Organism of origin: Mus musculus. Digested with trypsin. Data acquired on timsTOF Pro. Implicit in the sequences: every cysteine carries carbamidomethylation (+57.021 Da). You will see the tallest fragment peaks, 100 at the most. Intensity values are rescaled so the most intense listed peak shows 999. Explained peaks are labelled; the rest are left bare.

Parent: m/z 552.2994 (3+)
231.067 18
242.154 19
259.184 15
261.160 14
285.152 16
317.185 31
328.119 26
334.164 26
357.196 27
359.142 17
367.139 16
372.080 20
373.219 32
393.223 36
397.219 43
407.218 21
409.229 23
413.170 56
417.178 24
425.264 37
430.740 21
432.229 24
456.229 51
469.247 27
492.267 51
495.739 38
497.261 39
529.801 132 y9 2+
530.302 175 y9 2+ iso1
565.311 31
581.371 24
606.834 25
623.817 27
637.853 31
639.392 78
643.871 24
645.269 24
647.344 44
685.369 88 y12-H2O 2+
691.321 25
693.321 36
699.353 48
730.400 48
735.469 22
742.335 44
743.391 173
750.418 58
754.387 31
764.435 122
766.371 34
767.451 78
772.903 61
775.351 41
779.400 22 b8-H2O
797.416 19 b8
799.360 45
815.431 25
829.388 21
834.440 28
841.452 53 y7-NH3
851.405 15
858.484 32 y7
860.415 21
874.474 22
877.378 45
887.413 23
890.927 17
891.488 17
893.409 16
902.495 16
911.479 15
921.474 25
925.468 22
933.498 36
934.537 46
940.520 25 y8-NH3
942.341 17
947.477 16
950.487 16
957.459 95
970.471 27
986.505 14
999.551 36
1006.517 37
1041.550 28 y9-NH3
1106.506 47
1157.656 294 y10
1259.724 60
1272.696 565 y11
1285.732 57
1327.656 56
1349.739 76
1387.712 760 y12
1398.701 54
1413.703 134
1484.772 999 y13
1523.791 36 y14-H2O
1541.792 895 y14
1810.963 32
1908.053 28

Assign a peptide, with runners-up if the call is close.
LGPDDVTVDIDAIRR - 95%

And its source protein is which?
Ubiquitin-protein ligase E3A (Ube3a, O08759), residues 222 to 236.

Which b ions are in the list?
b8.

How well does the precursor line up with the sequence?
m/z (calc) = 552.2968; error = +4.7 ppm.

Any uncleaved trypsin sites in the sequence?
Missed cleavage count: 1; located after R14.